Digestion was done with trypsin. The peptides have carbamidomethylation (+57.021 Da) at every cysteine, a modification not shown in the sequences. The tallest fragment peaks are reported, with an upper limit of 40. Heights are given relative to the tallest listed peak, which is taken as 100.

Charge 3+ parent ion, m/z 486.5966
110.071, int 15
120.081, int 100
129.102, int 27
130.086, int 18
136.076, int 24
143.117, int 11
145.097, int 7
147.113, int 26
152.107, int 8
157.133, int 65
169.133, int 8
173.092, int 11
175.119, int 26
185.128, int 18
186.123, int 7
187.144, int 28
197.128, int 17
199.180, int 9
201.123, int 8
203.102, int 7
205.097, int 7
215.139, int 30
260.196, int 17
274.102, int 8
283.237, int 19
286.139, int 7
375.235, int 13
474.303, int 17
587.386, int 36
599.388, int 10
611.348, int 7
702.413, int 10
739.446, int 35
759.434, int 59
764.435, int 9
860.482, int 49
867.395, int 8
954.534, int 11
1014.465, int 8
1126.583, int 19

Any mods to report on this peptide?
No, none.

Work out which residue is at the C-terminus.
Lysine, i.e. K.

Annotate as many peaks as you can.
120.081	imm. F
129.102	y1-18
130.086	y1-17
147.113	y1
157.133	a2
185.128	b2
260.196	y2
739.446	y6
954.534	y8
1126.583	y10

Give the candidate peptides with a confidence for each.
* ALFGDNTPRPELK (0.99)